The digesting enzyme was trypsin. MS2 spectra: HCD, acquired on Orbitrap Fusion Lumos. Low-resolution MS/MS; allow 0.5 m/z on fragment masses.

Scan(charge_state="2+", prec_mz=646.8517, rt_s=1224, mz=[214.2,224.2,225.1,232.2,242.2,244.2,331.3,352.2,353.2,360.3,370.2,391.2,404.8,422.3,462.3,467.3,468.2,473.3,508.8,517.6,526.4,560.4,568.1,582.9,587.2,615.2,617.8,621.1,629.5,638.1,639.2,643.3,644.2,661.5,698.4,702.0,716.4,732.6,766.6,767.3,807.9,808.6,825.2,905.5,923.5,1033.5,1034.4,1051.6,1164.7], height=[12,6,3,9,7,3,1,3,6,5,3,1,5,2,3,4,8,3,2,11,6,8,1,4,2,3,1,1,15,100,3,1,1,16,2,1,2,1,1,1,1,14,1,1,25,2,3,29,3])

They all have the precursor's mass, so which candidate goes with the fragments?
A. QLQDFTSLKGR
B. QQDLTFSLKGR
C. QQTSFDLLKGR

Answer A: QLQDFTSLKGR. The b and y ions that match come to 16 for A, 8 for B and 6 for C.

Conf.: firm
Explained peaks:
m/z 232.2: y(2)+
m/z 360.3: y(3)+
m/z 473.3: y(4)+
m/z 560.4: y(5)+
m/z 661.5: y(6)+
m/z 808.6: y(7)+
m/z 404.8: y(7)++
m/z 923.5: y(8)+
m/z 462.3: y(8)++
m/z 1051.6: y(9)+
m/z 526.4: y(9)++
m/z 1164.7: y(10)+
m/z 582.9: y(10)++
m/z 242.2: b(2)+
m/z 370.2: b(3)+
m/z 517.6: y(9)-H2O++
m/z 224.2: b(2)-H2O+
m/z 352.2: b(3)-H2O+
m/z 353.2: b(3)-NH3+
m/z 467.3: b(4)-H2O+
m/z 468.2: b(4)-NH3+
m/z 615.2: b(5)-NH3+
m/z 716.4: b(6)-NH3+
m/z 214.2: a(2)+ or y(2)-H2O+
m/z 638.1: precursor-H2O++